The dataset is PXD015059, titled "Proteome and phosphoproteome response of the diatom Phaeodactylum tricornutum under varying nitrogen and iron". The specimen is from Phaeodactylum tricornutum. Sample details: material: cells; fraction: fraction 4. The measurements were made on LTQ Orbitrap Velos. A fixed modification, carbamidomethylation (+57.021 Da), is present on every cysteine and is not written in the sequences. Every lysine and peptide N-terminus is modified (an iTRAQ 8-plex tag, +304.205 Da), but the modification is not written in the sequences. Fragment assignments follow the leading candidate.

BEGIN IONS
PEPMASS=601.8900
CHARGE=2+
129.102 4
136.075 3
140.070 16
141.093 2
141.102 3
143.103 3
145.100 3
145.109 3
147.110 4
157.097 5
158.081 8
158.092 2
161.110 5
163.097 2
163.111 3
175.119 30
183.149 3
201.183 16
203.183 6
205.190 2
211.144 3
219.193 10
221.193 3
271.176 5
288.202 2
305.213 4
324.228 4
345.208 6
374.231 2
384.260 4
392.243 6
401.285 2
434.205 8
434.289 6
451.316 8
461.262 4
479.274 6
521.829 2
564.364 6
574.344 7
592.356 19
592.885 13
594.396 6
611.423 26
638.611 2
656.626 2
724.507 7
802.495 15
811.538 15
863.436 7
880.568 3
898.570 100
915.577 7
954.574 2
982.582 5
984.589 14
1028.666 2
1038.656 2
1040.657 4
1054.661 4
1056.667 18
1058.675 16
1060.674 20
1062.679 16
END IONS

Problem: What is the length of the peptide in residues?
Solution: 8 residues long.

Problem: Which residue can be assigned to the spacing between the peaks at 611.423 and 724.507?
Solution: Here the gap is 113.084, a match for leucine or isoleucine (L/I) with its residue mass of 113.084.

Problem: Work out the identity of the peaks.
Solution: y1+ +R at 175.119, y2+ +L at 288.202, y3+ +I at 401.285, y5+ +PI at 611.423, y6+ +I at 724.507, y7+ +S at 811.538, b1+ +S at 392.243, b2+ +S at 479.274, b3+ +I at 592.356, b5+ +PI at 802.495, b6+ +I at 915.577, b7+ +L at 1028.666, y1-NH3+ at 158.092, y2-NH3+ at 271.176, y3-NH3+ at 384.260, y5-NH3+ at 594.396, b2-H2O+ at 461.262, b3-H2O+ at 574.344, a3+ at 564.364, precursor-H2O++ at 592.885, int IPI at 324.228, intact tag at 305.213

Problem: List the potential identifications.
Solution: SSIPIILR
Confidence: high
Other contenders: none

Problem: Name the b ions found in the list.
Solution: b1, b2, b3, b5, b6 and b7.

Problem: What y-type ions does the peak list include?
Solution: y1, y2, y3, y5, y6 and y7.